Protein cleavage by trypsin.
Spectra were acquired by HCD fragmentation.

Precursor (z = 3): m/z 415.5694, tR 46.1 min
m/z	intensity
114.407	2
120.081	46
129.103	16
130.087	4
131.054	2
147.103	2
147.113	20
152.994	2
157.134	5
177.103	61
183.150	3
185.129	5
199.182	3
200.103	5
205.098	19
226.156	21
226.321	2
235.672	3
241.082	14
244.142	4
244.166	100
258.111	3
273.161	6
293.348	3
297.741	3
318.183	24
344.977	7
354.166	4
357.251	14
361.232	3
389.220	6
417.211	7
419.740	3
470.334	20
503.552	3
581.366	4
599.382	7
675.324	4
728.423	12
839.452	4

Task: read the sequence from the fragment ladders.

Given a precursor m/z of 415.5694 and a charge of 3+, the neutral mass equals 1243.686 Da.

y series (read from the C-terminus; start 19.018, water plus a proton):
y1 147.113: +128.095 = K
y2 244.166: +97.053 = P
y3 357.251: +113.085 = L/I
y4 470.334: +113.083 = L/I
y5 599.382: +129.048 = E
y6 728.423: +129.041 = E
From the last y ion to the whole peptide (MH+): 516.27 = a gap of unknown composition

The b series goes from the N-terminus, and its starting value is a proton (1.007):
b2 205.098: +204.091 = tentatively F + G, order unknown
b3 318.183: +113.085 = L/I
b4 389.220: +71.037 = A

Between the cleavages of b 389.220 and y 728.423, by the precursor mass: 128.06 = Q

Combined: <204.091>LAQEELLPK. These steps give only the mass of each gap. I and L are not distinguished.

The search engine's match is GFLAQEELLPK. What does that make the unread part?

GF accounts for the 204.091 gap (calc. 204.090).
Its calculated mass is 1243.681 Da, and the precursor gives 1243.686.

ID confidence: very strong
Fragment matches: 147.11 [y1+], 244.17 [y2+], 357.25 [y3+], 470.33 [y4+], 235.67 [y4++], 599.38 [y5+], 728.42 [y6+], 205.10 [b2+], 318.18 [b3+], 389.22 [b4+], 129.10 [y1-H2O+], 130.09 [y1-NH3+], 226.16 [y2-H2O+], 581.37 [y5-H2O+], 839.45 [y7-NH3+], 419.74 [y7-H2O++], 177.10 [a2+], 157.13 [internal LA-CO], 185.13 [internal LA], 200.10 [internal AQ], 258.11 [internal QE], 120.08 [immonium F]